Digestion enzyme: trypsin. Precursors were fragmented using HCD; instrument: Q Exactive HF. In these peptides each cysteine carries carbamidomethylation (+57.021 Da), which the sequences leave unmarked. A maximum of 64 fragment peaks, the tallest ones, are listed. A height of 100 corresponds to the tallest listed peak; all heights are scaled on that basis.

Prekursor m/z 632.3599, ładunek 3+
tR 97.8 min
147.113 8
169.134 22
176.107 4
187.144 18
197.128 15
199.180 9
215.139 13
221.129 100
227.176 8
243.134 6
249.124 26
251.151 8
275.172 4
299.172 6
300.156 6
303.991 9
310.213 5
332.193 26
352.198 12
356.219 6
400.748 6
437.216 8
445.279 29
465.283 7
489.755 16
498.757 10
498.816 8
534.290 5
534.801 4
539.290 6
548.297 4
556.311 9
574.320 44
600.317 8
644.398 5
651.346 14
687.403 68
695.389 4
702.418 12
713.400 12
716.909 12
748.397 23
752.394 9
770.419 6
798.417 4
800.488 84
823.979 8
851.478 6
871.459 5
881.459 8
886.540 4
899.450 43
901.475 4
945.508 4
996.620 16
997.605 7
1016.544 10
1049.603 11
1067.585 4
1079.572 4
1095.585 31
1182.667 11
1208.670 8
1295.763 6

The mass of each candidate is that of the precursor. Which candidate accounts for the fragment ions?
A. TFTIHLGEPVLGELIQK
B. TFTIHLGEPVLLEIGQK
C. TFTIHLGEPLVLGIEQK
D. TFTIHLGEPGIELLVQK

B - TFTIHLGEPVLLEIGQK.

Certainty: near certain
Annotated peaks:
- 147.11: y1
- 169.13: int. PV-CO
- 187.14: int. TI-CO
- 197.13: int. PV
- 199.18: int. LL-CO
- 215.14: int. TI
- 221.13: a2
- 227.18: int. LL
- 243.13: int. LE
- 249.12: b2
- 251.15: int. IH
- 275.17: y2
- 299.17: int. IGQ
- 300.16: int. LGE
- 310.21: int. PVL
- 332.19: y3
- 352.20: int. TIH
- 356.22: int. LLE
- 400.75: y7^2
- 437.22: int. HLGE
- 445.28: y4
- 465.28: int. TIHL
- 489.76: b9-H2O^2
- 498.76: b9^2
- 498.82: y9^2
- 539.29: b10-H2O^2
- 548.30: b10^2
- 556.31: y5-H2O
- 574.32: y5
- 600.32: b5
- 687.40: y6
- 695.39: b6-H2O
- 713.40: b6
- 716.91: y13^2
- 770.42: b7
- 800.49: y7
- 823.98: y15^2
- 881.46: b8-H2O
- 996.62: y9
- 1067.59: a10
- 1095.59: b10
- 1182.67: y11
- 1208.67: b11
- 1295.76: y12